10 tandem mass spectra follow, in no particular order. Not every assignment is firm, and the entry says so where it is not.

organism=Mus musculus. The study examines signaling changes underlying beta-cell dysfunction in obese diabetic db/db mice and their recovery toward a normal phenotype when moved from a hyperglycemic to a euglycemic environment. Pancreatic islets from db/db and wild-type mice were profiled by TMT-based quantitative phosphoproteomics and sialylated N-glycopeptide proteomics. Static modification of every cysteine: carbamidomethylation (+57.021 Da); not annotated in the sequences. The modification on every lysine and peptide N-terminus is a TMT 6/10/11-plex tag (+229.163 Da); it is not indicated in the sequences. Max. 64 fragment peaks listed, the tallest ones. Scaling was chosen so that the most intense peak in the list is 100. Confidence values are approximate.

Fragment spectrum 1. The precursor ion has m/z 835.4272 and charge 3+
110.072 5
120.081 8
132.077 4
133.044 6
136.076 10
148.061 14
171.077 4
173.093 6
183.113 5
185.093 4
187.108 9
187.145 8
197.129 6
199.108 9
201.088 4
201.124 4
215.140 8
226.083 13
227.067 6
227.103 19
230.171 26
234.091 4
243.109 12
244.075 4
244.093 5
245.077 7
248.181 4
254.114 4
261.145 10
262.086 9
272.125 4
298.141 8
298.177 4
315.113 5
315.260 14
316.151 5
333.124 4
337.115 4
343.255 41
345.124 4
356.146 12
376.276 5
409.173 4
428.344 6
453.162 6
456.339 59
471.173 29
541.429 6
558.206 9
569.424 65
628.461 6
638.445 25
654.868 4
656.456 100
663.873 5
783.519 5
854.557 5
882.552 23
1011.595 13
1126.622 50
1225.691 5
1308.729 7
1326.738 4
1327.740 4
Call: no reliable match
Precursor neutral mass: 2503.260 Da

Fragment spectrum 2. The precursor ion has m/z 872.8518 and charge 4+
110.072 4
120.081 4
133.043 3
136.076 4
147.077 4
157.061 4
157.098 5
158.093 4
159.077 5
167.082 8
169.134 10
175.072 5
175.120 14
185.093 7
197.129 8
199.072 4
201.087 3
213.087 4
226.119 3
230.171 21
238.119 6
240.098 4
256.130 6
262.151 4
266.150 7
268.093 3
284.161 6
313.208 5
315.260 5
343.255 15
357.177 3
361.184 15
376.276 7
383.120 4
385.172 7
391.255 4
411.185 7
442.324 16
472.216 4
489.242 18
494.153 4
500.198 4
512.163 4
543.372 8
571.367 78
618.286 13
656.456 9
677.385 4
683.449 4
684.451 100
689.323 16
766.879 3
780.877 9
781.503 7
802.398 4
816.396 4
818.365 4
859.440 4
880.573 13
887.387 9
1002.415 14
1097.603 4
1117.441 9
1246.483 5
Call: LVELPVS(+79.97)S(+79.97)QPSAEDSDTEDDS(+79.97)EAEQGER
Conf.: 0.15
Other possibilities: LVELPVSS(+79.97)QPSAEDS(+79.97)DTEDDS(+79.97)EAEQGER (prob. 0.15); LVELPVSS(+79.97)QPS(+79.97)AEDSDTEDDS(+79.97)EAEQGER (prob. 0.15); LVELPVS(+79.97)SQPSAEDS(+79.97)DTEDDS(+79.97)EAEQGER (prob. 0.10)
The site of the modification is ambiguous.
Precursor neutral mass: 3487.378 Da
Assignments under the best match: PS-CO internal = 157.098, y(1)-NH3 = 158.093, SA internal = 159.077, PS-H2O internal = 167.082, PV-CO internal = 169.134, y(1) = 175.120, PS internal = 185.093, PV internal = 197.129, AE internal = 201.087, QP internal = 226.119, whole tag = 230.171, PSA-H2O internal = 238.119, PSA internal = 256.130, a(1) = 315.260, b(1) = 343.255, y(3) = 361.184, PSAE internal = 385.172, b(2) = 442.324, y(4)-NH3 = 472.216, y(4) = 489.242, PSAED internal = 500.198, a(3) = 543.372, b(3) = 571.367, y(5) = 618.286, a(4) = 656.456, b(4) = 684.451, y(6) = 689.323, b(5) = 781.503, y(7) = 818.365, b(6) = 880.573, y(8)-H3PO4 = 887.387, y(9)-H3PO4 = 1002.415, y(10)-H3PO4 = 1117.441, y(11)-H3PO4 = 1246.483

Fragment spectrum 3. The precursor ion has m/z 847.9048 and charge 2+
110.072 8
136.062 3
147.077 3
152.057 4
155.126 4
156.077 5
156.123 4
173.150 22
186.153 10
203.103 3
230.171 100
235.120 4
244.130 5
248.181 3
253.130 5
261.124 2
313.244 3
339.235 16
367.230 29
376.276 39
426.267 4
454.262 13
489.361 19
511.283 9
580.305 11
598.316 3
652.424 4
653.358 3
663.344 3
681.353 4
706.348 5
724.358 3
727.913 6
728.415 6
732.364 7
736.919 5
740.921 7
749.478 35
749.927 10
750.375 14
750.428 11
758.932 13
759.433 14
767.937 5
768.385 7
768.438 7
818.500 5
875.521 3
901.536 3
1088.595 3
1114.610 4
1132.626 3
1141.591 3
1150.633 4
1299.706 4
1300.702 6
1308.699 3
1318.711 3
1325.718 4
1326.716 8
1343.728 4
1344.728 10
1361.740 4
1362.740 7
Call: HSGST(+79.97)S(+79.97)PYLK
Conf.: 0.80
Other possibilities: HSGS(+79.97)TS(+79.97)PYLK (prob. 0.15)
The site of the modification is ambiguous.
Precursor neutral mass: 1693.795 Da
Assignments under the best match: Imm-H = 110.072, whole tag = 230.171, a(1) = 339.235, b(1) = 367.230, y(1) = 376.276, a(2) = 426.267, b(2) = 454.262, y(2) = 489.361, b(3) = 511.283, b(4)-H2O = 580.305, b(4) = 598.316, y(3) = 652.424, b(5)-H3PO4 = 681.353, y(4) = 749.478, y(5)-H3PO4 = 818.500

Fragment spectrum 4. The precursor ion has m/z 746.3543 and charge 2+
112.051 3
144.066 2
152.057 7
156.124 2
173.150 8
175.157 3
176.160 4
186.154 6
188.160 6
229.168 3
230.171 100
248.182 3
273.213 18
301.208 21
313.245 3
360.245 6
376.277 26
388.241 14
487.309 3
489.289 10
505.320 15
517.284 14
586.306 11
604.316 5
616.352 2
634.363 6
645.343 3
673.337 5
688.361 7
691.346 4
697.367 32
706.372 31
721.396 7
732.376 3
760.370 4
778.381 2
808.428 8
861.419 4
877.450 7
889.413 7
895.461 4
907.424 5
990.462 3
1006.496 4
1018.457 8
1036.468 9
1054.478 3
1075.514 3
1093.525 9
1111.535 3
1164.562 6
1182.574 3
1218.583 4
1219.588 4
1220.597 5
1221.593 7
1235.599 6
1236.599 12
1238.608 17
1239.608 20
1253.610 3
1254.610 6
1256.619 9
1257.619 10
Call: ASES(+79.97)SSEEK
Conf.: 0.45
Other possibilities: ASESS(+79.97)SEEK (prob. 0.35); ASESSS(+79.97)EEK (prob. 0.15)
The site of the modification is ambiguous.
Precursor neutral mass: 1490.694 Da
Assignments under the best match: whole tag = 230.171, a(1) = 273.213, b(1) = 301.208, a(2) = 360.245, y(1) = 376.277, b(2) = 388.241, y(2)-H2O = 487.309, a(3) = 489.289, y(2) = 505.320, b(3) = 517.284, b(4)-H3PO4 = 586.306, y(3)-H2O = 616.352, y(3) = 634.363, b(5)-H3PO4 = 673.337, precursor-H3PO4²⁺ = 697.367, y(4) = 721.396, b(6)-H3PO4 = 760.370, y(5) = 808.428, y(6)-H3PO4 = 877.450, b(7)-H3PO4 = 889.413, y(7)-H3PO4 = 1006.496, b(8)-H3PO4 = 1018.457, y(8)-H3PO4 = 1093.525

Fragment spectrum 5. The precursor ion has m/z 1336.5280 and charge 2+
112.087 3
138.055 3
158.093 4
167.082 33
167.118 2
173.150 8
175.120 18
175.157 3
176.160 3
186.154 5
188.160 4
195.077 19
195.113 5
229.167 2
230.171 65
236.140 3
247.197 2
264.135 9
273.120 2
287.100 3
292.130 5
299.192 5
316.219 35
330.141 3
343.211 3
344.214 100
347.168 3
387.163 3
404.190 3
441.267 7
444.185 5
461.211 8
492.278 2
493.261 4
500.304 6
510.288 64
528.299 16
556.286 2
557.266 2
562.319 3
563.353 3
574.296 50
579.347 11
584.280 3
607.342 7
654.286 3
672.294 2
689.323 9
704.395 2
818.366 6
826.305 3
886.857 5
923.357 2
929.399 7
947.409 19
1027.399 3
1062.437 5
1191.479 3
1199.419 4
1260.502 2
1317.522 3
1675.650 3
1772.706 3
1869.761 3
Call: NPS(+79.97)PPPPTCGS(+79.97)EDEEDLGGGDR
Conf.: 0.95
Precursor error: +2.4 ppm; Bond coverage: 12 of 21; Precursor neutral mass: 2671.041 Da; Order not fixed by the main ion series: S3-S11, G20-D21
Assignments: Imm-R-NH3 = 112.087, y(1)-NH3 = 158.093, PP-CO internal = 167.118, y(1) = 175.120, PP internal = 195.113, whole tag = 230.171, y(2)-NH3 = 273.120, GGGD internal = 287.100, a(1) = 316.219, y(3)-NH3 = 330.141, b(1) = 344.214, y(3) = 347.168, y(4)-NH3 = 387.163, y(4) = 404.190, b(2) = 441.267, y(5)-NH3 = 444.185, y(5) = 461.211, b(3)-H3PO4 = 510.288, y(6)-H2O = 556.286, y(6)-NH3 = 557.266, y(6) = 574.296, b(4)-H3PO4 = 607.342, y(7)-NH3 = 672.294, y(7) = 689.323, b(5)-H3PO4 = 704.395, y(8) = 818.366, y(17)-H3PO4²⁺ = 886.857, y(9)-H2O = 929.399, y(9) = 947.409, y(10) = 1062.437, y(11) = 1191.479, y(12)-H3PO4 = 1260.502, y(13)-H3PO4 = 1317.522, y(16)-H3PO4 = 1675.650, y(17)-H3PO4 = 1772.706, y(18)-H3PO4 = 1869.761

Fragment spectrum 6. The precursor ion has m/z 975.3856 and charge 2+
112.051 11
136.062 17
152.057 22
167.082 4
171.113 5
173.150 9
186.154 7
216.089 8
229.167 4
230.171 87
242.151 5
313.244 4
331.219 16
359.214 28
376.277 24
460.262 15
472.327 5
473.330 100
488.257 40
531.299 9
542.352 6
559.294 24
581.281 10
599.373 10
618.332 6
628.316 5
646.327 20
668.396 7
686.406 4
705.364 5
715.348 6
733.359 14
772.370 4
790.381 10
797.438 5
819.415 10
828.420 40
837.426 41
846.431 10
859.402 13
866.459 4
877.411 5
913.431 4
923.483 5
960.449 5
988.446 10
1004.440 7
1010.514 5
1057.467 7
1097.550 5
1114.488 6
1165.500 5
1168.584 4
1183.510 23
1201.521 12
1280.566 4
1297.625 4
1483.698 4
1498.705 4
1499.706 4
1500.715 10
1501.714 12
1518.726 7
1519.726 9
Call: EEASSGS(+79.97)ES(+79.97)GS(+79.97)PK
Conf.: 0.98
Precursor error: +2.8 ppm; Bond coverage: 8 of 12; Precursor neutral mass: 1948.757 Da; Order not fixed by the main ion series: S7-S11
Assignments: whole tag = 230.171, a(1) = 331.219, b(1) = 359.214, y(1) = 376.277, a(2) = 460.262, y(2) = 473.330, b(2) = 488.257, a(3) = 531.299, y(3)-H3PO4 = 542.352, b(3) = 559.294, y(4)-H3PO4 = 599.373, a(4) = 618.332, b(4)-H2O = 628.316, b(4) = 646.327, a(5) = 705.364, b(5)-H2O = 715.348, b(5) = 733.359, b(6)-H2O = 772.370, b(6) = 790.381, b(7)-H3PO4 = 859.402, b(8)-H3PO4 = 988.446

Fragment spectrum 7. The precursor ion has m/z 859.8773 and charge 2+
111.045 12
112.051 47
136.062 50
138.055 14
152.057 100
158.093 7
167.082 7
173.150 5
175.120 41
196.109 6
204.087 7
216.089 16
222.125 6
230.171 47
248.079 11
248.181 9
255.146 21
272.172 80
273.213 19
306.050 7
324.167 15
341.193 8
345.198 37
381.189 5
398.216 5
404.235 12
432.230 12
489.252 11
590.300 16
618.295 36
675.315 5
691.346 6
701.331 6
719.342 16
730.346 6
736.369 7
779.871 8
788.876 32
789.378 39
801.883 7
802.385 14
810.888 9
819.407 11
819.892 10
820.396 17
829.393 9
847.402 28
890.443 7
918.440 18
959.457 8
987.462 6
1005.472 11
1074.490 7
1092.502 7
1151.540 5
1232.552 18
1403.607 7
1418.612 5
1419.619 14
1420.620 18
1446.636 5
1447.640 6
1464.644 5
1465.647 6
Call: DSGETQASSSTS(+79.97)PR
Conf.: 0.95
Precursor error: +2.4 ppm; Bond coverage: 11 of 13; Precursor neutral mass: 1717.740 Da; Order not fixed by the main ion series: S10-S12
Assignments: y(1)-NH3 = 158.093, y(1) = 175.120, whole tag = 230.171, y(2)-NH3 = 255.146, y(2) = 272.172, y(3)-H3PO4 = 341.193, b(1) = 345.198, a(2) = 404.235, b(2) = 432.230, b(3) = 489.252, a(4) = 590.300, b(4) = 618.295, a(5) = 691.346, b(5)-H2O = 701.331, b(5) = 719.342, precursor-H3PO4²⁺ = 810.888, a(6) = 819.407, b(6)-H2O = 829.393, b(6) = 847.402, a(7) = 890.443, b(7) = 918.440, b(8)-H2O = 987.462, b(8) = 1005.472, b(9)-H2O = 1074.490, b(9) = 1092.502

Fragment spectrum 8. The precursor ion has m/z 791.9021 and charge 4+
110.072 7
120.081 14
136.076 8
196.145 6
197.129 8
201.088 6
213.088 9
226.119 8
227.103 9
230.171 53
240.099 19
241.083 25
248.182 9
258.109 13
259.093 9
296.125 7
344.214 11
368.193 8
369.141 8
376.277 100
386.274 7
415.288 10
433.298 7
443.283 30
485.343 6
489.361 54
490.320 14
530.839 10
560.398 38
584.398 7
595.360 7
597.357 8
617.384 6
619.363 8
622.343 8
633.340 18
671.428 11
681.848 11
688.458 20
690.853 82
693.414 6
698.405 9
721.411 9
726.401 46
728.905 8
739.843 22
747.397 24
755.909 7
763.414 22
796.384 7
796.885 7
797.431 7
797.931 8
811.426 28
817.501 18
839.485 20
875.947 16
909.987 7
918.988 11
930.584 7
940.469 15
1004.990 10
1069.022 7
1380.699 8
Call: RVPS(+79.97)PVSSEDDLQEEEQLEQAIK
Conf.: 0.45
Other possibilities: RVPSPVSS(+79.97)EDDLQEEEQLEQAIK (prob. 0.25); RVPSPVS(+79.97)SEDDLQEEEQLEQAIK (prob. 0.25)
The site of the modification is ambiguous.
Precursor neutral mass: 3163.579 Da
Assignments under the best match: VP internal = 197.129, whole tag = 230.171, QE-H2O internal = 240.099, EE-H2O internal = 241.083, QE internal = 258.109, EE internal = 259.093, y(1) = 376.277, b(1) = 386.274, b(2) = 485.343, y(2) = 489.361, y(3) = 560.398, b(10)-H3PO4²⁺ = 633.340, y(4)-NH3 = 671.428, y(4) = 688.458, b(11)-H3PO4²⁺ = 690.853, b(11)²⁺ = 739.843, b(12)-H3PO4²⁺ = 747.397, b(12)²⁺ = 796.384, b(12)²⁺ isotope = 796.885, b(13)-H3PO4²⁺ = 811.426, y(5) = 817.501, b(14)-H3PO4²⁺ = 875.947, y(6) = 930.584, b(15)-H3PO4²⁺ = 940.469, b(16)-H3PO4²⁺ = 1004.990, b(17)-H3PO4²⁺ = 1069.022, b(11)-H3PO4 = 1380.699

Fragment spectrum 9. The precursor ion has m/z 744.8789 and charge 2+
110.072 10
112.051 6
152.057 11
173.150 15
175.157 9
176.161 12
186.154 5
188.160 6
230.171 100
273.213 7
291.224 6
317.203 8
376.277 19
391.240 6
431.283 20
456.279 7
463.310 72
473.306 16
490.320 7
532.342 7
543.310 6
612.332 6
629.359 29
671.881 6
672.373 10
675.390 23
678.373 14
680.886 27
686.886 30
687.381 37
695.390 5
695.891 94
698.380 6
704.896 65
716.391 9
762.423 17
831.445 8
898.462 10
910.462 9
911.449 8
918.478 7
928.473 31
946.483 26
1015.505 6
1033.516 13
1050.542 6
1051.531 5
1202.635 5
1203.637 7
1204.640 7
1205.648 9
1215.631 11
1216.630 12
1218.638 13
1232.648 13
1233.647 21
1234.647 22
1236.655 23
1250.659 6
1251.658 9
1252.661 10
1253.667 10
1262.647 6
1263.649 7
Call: SRSS(+79.97)SPDSK
Conf.: 0.85
Other possibilities: SRSSS(+79.97)PDSK (prob. 0.10)
The site of the modification is ambiguous.
Precursor error: +3.1 ppm; Bond coverage: 6 of 8; Precursor neutral mass: 1487.743 Da; Order not fixed by the main ion series: S3-S4, P6-D7
Assignments under the best match: whole tag = 230.171, b(1) = 317.203, y(1) = 376.277, b(2)-NH3 = 456.279, y(2) = 463.310, b(2) = 473.306, a(3) = 532.342, b(3)-NH3 = 543.310, b(4)-H3PO4 = 629.359, y(4) = 675.390, precursor-H3PO4²⁺ = 695.891, b(5)-H3PO4 = 716.391, y(5) = 762.423, y(6)-H3PO4 = 831.445, y(7)-H3PO4 = 918.478, b(7)-H3PO4 = 928.473, b(8)-H3PO4 = 1015.505

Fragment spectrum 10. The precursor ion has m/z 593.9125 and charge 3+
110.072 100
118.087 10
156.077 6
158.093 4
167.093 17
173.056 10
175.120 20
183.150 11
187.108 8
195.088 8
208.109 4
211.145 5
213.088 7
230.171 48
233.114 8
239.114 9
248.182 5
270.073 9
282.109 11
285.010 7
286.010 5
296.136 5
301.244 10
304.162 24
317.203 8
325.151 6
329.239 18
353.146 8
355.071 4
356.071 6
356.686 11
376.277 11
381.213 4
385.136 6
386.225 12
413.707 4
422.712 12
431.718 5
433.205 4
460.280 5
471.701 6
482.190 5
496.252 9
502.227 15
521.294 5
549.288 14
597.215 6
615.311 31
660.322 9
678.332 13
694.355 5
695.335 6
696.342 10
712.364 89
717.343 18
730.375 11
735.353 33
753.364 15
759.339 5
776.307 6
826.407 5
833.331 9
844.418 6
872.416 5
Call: SS(+79.97)YEGHPLS(+79.97)EER
Conf.: 0.90
Other possibilities: S(+79.97)SYEGHPLS(+79.97)EER (prob. 0.05)
The site of the modification is ambiguous.
Precursor error: +2.2 ppm; Bond coverage: 6 of 11; Precursor neutral mass: 1778.716 Da; Order not fixed by the main ion series: S2-E4, H6-S9
Assignments under the best match: Imm-H = 110.072, y(1)-NH3 = 158.093, GH-CO internal = 167.093, y(1) = 175.120, PL-CO internal = 183.150, GH internal = 195.088, PL internal = 211.145, whole tag = 230.171, y(2) = 304.162, b(1) = 317.203, y(6)-H3PO4²⁺ = 356.686, b(2)-H3PO4 = 386.225, y(3) = 433.205, y(4)-H3PO4 = 502.227, b(3)-H3PO4 = 549.288, y(5)-H3PO4 = 615.311, b(4)-H3PO4 = 678.332, y(6)-H3PO4 = 712.364, b(5)-H3PO4 = 735.353, b(4) = 776.307, b(5) = 833.331, b(6)-H3PO4 = 872.416